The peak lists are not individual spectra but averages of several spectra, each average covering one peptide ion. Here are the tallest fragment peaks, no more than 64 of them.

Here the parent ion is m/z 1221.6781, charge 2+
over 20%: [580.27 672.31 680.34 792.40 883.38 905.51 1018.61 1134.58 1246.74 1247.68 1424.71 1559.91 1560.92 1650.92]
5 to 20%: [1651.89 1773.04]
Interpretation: VLDTLHLLLDLLEAPDPANLEK
P(correct): 90%
Calculated monoisotopic mass: 2441.3417 Da
Intensity explained: 78%
Backbone bonds with an ion: 6 of 21
Protein's organism: Zea mays
Fragment assignments: 883.38 y8 | 1424.71 y13 | 1650.92 y15 | 792.40 b7 | 905.51 b8 | 1018.61 b9 | 1246.74 b11 | 680.34 b12²⁺ | 1559.91 b14 | 1247.68 b11 iso1 | 1560.92 b14 iso1 | 1651.89 y15 iso1

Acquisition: The analysed material came from Zea mays. Fragment ions were generated by HCD. The fragment scans are low resolution (about ±0.5 m/z).